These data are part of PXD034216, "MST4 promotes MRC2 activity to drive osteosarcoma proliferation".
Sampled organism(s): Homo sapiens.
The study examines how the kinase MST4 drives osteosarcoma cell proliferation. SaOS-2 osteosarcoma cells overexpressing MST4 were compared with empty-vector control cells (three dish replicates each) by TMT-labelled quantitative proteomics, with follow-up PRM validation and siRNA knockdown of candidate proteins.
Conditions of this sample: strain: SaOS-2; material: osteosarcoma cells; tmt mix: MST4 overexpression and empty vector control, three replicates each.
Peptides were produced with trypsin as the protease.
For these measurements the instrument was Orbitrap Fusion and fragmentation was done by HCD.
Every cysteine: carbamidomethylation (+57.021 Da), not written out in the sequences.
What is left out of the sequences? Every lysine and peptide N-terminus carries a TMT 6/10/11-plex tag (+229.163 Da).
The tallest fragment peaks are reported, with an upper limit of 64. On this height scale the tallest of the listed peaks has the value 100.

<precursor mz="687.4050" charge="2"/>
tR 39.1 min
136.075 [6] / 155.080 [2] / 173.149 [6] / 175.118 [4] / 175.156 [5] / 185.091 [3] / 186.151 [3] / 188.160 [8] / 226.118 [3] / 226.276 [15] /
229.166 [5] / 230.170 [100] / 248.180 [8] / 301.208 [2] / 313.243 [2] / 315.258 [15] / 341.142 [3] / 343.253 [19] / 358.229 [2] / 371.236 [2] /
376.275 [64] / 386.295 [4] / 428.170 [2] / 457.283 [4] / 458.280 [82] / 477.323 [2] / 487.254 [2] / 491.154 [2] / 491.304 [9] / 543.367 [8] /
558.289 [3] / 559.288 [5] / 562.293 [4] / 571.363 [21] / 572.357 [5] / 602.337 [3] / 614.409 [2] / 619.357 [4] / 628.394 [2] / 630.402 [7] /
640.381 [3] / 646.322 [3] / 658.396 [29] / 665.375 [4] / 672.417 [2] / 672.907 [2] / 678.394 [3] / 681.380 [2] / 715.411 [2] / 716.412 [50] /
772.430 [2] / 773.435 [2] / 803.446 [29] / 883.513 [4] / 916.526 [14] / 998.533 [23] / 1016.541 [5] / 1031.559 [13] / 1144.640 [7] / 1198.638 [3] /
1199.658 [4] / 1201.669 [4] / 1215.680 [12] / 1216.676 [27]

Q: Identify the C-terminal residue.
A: It is lysine (K).

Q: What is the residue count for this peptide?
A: It contains 8 residues.

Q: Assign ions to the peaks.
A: cleaved tag at 230.17, b2 at 458.28, y1 at 376.28, y4 at 716.41, b4 at 658.40, y5 at 803.45, b7 at 998.53, b3 at 571.36, b1 at 343.25, a1 at 315.26, y6 at 916.53, y7 at 1031.56, y2 at 491.30, a3 at 543.37, a4 at 630.40, b6 at 883.51, y3 at 619.36, b4-H2O at 640.38, internal-PQD at 341.14, parent-H2O++ at 678.39, internal-SP at 185.09, y3-NH3 at 602.34, internal-PQ at 226.12

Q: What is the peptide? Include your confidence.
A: LDISPQDK (prob. 99%)

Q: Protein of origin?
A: Patatin-like phospholipase domain-containing protein 4 (PNPLA4, P41247), residues 188 to 195.